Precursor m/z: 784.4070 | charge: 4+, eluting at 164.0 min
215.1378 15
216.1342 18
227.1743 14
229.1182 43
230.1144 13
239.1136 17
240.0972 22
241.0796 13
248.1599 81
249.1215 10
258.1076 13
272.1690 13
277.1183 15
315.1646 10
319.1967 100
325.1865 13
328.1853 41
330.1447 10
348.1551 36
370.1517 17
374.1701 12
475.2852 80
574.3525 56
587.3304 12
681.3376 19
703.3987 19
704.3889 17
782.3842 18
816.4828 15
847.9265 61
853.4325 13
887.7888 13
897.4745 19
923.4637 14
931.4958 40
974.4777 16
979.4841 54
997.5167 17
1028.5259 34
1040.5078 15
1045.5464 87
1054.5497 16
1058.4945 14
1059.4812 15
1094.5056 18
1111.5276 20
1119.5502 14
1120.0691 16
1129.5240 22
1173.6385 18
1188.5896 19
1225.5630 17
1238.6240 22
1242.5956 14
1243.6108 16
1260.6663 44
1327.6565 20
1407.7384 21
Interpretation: VVEFAITHMIDALGTEFSKNDLEVGVATK (confidence 99%)
Bonds covered: 19 of 28 | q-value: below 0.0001 | Species: Saccharomyces cerevisiae | Observed mass: 3133.599 Da | Residues the ladder does not order: F4-I6, T7-H8, D11-A12, G14-E16, G25-V26, T28-K29
Interpreted peaks:
215.1378 15 int IT
216.1342 18 int SK
227.1743 14 n/a
229.1182 43 int VE
230.1144 13 n/a
239.1136 17 int TH
240.0972 22 n/a
241.0796 13 n/a
248.1599 81 y2+
249.1215 10 int EF-CO
258.1076 13 n/a
272.1690 13 n/a
277.1183 15 int EF
315.1646 10 n/a
319.1967 100 y3+
325.1865 13 n/a
328.1853 41 b3+
330.1447 10 int EFA-H2O
348.1551 36 int EFA
370.1517 17 int THM
374.1701 12 n/a
475.2852 80 y5+
574.3525 56 y6+
587.3304 12 y11++
681.3376 19 n/a
703.3987 19 y7+
704.3889 17 y13++
782.3842 18 n/a
816.4828 15 y8+
847.9265 61 y16++
853.4325 13 n/a
887.7888 13 n/a
897.4745 19 b8+
923.4637 14 n/a
931.4958 40 y9+
974.4777 16 n/a
979.4841 54 y27+++
997.5167 17 y19++
1028.5259 34 b9+
1040.5078 15 n/a
1045.5464 87 y10+
1054.5497 16 n/a
1058.4945 14 n/a
1059.4812 15 n/a
1094.5056 18 n/a
1111.5276 20 n/a
1119.5502 14 y21++
1120.0691 16 n/a
1129.5240 22 n/a
1173.6385 18 y11+
1188.5896 19 n/a
1225.5630 17 n/a
1238.6240 22 y23++
1242.5956 14 n/a
1243.6108 16 n/a
1260.6663 44 y12+
1327.6565 20 b12+
1407.7384 21 y13+

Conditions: The sample was taken from Saccharomyces cerevisiae. Proteolysis: trypsin. Measurements were performed with Q Exactive as the instrument.